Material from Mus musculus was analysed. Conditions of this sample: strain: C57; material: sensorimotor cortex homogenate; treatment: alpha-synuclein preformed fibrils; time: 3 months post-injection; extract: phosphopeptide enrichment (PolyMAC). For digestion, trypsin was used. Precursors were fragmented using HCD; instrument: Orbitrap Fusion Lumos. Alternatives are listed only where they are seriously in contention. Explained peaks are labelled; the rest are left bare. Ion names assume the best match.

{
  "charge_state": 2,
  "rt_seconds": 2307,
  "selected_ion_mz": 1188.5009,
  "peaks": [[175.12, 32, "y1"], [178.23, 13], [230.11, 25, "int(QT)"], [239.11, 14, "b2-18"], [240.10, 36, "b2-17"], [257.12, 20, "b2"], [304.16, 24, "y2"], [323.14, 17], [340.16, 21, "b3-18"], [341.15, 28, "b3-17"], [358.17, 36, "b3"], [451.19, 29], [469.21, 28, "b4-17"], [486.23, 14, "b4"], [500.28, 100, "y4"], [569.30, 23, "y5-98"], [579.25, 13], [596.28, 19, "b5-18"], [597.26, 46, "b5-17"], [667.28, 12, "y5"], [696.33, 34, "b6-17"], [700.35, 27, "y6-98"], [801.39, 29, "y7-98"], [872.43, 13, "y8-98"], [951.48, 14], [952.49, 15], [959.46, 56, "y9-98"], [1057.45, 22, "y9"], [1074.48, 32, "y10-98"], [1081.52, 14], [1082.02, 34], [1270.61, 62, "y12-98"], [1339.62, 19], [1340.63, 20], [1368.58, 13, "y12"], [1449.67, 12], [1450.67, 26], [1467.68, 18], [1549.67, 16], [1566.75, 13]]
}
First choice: QQTQQVQS[Phospho]PVDSATMS[Phospho]PVER
Certainty: very strong
Modifications: phosphorylation on S8 and phosphorylation on S16 | Elemental formula: C90H152N28O41P2S | Mass error: +0.3 ppm | Cleavages seen: 9 of 19 | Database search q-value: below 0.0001 | From protein: RAS protein activator like 2 (Rasal2, E9PW37) | Location: 1086-1105 | Protein's organism: Mus musculus | Observed mass: 2374.987 Da | Residues the ladder does not order: Q5-S8, P9-D11, S12-M15, P17-V18